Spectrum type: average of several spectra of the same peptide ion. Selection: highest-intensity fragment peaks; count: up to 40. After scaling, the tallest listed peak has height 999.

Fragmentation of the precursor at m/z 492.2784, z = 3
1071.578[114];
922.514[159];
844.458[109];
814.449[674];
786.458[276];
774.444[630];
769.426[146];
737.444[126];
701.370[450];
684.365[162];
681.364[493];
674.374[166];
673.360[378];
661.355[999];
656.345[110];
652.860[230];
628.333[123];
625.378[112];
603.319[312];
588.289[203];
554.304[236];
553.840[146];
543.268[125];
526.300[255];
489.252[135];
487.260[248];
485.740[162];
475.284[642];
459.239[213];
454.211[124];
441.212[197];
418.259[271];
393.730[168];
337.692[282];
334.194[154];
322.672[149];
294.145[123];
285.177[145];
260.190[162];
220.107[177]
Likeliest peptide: IGVHFFLWGSAIK 0.99
Mods: none | Matched intensity: 59% | Backbone bonds with an ion: 9 of 12 | Order not fixed by the main ion series: H4-F5, S10-A11, I12-K13
Peak annotations: {"y_2": 260.190, "y_6-NH3 2+": 322.672, "y_4": 418.259, "internal GVHF": 441.212, "y_5": 475.284, "a_5": 526.300, "b_5": 554.304, "y_10 2+": 603.319, "y_11 2+": 652.860, "y_6": 661.355, "y_12 2+": 681.364, "b_6": 701.370, "y_7": 774.444, "a_7": 786.458, "b_7": 814.449}

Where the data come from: The specimen is from Zea mays. Ion dissociation was performed by CID.